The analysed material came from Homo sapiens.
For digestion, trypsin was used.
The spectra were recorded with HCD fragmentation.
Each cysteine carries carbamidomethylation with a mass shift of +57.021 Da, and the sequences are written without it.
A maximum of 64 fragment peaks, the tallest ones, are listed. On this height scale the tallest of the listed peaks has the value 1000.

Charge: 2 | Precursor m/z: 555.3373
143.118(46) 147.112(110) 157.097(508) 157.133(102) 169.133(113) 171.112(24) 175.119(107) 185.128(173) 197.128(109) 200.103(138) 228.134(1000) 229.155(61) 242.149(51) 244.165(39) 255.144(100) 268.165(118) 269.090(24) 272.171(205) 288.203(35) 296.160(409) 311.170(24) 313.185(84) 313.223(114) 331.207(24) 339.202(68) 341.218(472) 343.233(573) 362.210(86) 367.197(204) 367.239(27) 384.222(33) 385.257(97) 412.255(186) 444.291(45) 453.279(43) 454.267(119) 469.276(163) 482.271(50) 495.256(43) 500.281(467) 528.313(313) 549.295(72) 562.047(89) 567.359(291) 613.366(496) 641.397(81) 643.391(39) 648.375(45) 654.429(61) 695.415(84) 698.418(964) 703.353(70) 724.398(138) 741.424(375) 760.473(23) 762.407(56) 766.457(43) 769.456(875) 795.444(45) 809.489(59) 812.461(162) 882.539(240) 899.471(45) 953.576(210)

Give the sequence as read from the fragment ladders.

With a charge of 2+, the precursor at m/z 555.3373 amounts to 1108.660 Da as a neutral molecule.

Reading the y ions from the C-terminus, with water plus a proton (19.018) as the start:
y1 147.112: +128.094 = K
y3 343.233: +196.121 = a gap that may be P + V (this step gives no order)
y5 528.313: +185.080 = a gap that may be A + N, or G + Q (this step gives no order)
y6 641.397: +113.084 = L/I
y7 698.418: +57.021 = G
y8 769.456: +71.038 = A
y9 882.539: +113.083 = L/I
y10 953.576: +71.037 = A
From the last y ion to the whole peptide (MH+): 156.09 = a gap that may be R, or G + V (this step gives no order)

b-ion ladder, read starting at the N-terminus, from a single proton (1.007):
b? 157.097: +156.090 = a gap that may be R, or G + V (this step gives no order)
b? 228.134: +71.037 = A
b? 341.218: +113.084 = L/I
b? 412.255: +71.037 = A
b? 469.276: +57.021 = G

Together the steps give <gap 156.090>ALAGL<gap 185.080><gap 196.121>K, with each open stretch written as its mass. Each L may be isoleucine.

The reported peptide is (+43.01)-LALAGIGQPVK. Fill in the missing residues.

(+43.01)-L accounts for the 156.090 gap (calc. 156.090).
GQ accounts for the 185.080 gap (calc. 185.080).
PV accounts for the 196.121 gap (calc. 196.121).
Peptide mass: 1108.660 Da (calculated).

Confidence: 0.99
Matched peaks: 147.112 = y1; 343.233 = y3; 528.313 = y5; 641.397 = y6; 698.418 = y7; 769.456 = y8; 882.539 = y9; 953.576 = y10; 157.097 = b1; 228.134 = b2; 341.218 = b3; 412.255 = b4; 469.276 = b5; 229.155 = y2-NH3; 453.279 = y4-H2O; 454.267 = y4-NH3; 313.223 = a3; 143.118 = int(GI-CO); 157.133 = int(AL-CO); 169.133 = int(PV-CO); 171.112 = int(GI); 185.128 = int(AL); 197.128 = int(PV); 242.149 = int(LAG); 313.185 = int(ALAG)